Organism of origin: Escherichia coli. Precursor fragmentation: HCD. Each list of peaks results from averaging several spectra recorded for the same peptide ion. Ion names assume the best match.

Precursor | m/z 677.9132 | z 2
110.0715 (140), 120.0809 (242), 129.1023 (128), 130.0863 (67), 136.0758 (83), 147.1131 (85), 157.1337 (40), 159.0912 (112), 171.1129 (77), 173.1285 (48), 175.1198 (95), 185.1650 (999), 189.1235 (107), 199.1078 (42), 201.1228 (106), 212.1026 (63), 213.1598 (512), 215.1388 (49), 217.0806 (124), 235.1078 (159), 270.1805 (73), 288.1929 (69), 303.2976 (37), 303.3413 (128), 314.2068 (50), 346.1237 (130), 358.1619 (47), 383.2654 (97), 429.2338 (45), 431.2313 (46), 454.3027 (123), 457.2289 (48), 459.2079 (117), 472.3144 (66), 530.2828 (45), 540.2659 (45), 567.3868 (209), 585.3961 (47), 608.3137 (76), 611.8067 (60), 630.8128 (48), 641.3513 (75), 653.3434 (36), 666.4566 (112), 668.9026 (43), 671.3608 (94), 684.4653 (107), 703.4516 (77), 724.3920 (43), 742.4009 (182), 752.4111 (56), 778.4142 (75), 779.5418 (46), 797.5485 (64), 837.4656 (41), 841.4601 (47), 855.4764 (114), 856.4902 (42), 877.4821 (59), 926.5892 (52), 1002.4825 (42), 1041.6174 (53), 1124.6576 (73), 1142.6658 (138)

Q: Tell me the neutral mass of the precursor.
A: First m/z − 1.00728, then × 2: 1353.812 Da.

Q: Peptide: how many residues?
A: Its length is 12 residues.

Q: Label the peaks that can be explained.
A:
- 189.1235: y1 +K(ac)
- 288.1929: y2 +V
- 472.3144: y4 +AL
- 585.3961: y5 +I
- 684.4653: y6 +V
- 797.5485: y7 +L
- 926.5892: y8 +E
- 1041.6174: y9 +D
- 1142.6658: y10 +T
- 213.1598: b2 +LV
- 314.2068: b3 +T
- 429.2338: b4 +D
- 671.3608: b6 +EL
- 171.1129: y1-H2O
- 270.1805: y2-H2O
- 383.2654: y3-H2O
- 454.3027: y4-H2O
- 1124.6576: y10-H2O
- 540.2659: b5-H2O
- 653.3434: b6-H2O
- 752.4111: b7-H2O
- 185.1650: a2
- 668.9026: p-H2O++
- 173.1285: VT-CO internal
- 201.1228: VT internal
- 217.0806: TD internal
- 346.1237: TDE internal
- 358.1619: DEL internal
- 457.2289: DELV internal
- 459.2079: TDEL internal

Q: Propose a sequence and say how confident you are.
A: LVTDELVIALVK(ac) - 0.99